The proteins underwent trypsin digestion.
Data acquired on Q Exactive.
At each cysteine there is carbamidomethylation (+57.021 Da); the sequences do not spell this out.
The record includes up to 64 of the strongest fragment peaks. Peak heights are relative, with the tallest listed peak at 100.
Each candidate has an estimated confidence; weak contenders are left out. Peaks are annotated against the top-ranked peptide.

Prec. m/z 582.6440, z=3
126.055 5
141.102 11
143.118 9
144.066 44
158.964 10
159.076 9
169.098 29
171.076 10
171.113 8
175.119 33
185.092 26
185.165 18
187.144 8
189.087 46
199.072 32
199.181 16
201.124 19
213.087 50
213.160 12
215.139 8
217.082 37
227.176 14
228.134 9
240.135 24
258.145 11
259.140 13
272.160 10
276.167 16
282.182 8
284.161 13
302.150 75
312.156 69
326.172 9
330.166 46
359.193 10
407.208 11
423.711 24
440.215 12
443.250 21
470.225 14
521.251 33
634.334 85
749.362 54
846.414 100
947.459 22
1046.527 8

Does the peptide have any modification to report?
Nope.

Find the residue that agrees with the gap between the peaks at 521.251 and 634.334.
The residue mass of leucine or isoleucine (L/I) is 113.084, which matches the gap of 113.083.

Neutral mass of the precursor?
First m/z − 1.00728, then × 3: 1744.910 Da.

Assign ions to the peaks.
- y1 +R, 175.119
- y2 +T, 276.167
- y3 +M, 407.208
- y4 +N, 521.251
- y5 +L, 634.334
- y6 +D, 749.362
- y7 +P, 846.414
- y7 2+, 423.711
- y8 +T, 947.459
- y9 +V, 1046.527
- b2 +DT, 217.082
- b3 +L, 330.166
- b4 +I, 443.250
- y2-NH3, 259.140
- b2-H2O, 199.072
- b3-H2O, 312.156
- a2, 189.087
- internal-AV-CO, 143.118
- internal-SA, 159.076
- internal-AV, 171.113
- internal-PD-CO, 185.092
- internal-IV-CO, 185.165
- internal-TL-CO, 187.144
- internal-LI-CO, 199.181
- internal-VT, 201.124
- internal-PD, 213.087
- internal-IV, 213.160
- internal-TL, 215.139
- internal-LI, 227.176
- internal-LN, 228.134
- internal-VSA-H2O, 240.135
- internal-VSA, 258.145
- internal-AVT, 272.160
- internal-PDL, 326.172
- internal-SAVT, 359.193
- internal-PDLN, 440.215

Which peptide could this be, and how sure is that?
DTLIVSAVTPDLNMTR (high, 99%)

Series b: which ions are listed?
b2, b3 and b4.